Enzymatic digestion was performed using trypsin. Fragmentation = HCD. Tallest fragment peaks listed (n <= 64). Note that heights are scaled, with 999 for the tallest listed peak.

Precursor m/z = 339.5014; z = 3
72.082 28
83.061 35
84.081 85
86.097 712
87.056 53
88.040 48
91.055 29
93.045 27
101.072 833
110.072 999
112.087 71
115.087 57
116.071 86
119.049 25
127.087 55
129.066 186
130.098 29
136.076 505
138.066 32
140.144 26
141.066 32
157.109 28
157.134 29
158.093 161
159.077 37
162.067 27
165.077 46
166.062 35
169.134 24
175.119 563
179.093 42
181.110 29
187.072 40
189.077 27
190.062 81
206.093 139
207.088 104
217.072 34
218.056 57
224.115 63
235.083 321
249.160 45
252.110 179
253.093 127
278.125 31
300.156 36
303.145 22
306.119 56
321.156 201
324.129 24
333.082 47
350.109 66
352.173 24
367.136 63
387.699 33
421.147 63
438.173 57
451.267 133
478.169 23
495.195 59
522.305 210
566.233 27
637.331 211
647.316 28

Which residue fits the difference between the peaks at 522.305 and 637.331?
The gap equals 115.026 and corresponds to aspartate (D), which has a residue mass of 115.027.

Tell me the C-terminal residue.
R, arginine.

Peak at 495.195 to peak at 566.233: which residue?
Measured gap 71.038 versus residue mass 71.037: a match to alanine (A).

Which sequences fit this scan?
GANHDALYR
Confidence: 99%

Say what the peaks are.
86.10  imm. L/I
87.06  imm. N
88.04  imm. D
101.07  a2
110.07  imm. H
112.09  imm. R-NH3
129.07  b2
136.08  imm. Y
157.11  y1-H2O
158.09  y1-NH3
159.08  DA-CO internal
175.12  y1
187.07  DA internal
224.12  NH-CO internal
252.11  NH internal
253.09  HD internal
300.16  DAL internal
321.16  y2-NH3
324.13  HDA internal
367.14  NHD internal
387.70  y6^2
438.17  ANHD internal
451.27  y3
478.17  b5-NH3
495.20  b5
522.31  y4
566.23  b6
637.33  y5

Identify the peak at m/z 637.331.
For m/z 637.331, the assignment is y5: the last 5 residues (DALYR), charge 1+.

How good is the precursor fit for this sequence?
Since the calculated m/z is 339.5018, the error works out to -1.1 ppm.

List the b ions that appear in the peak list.
b2, b5 and b6.

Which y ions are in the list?
y1, y3, y4, y5 and y6.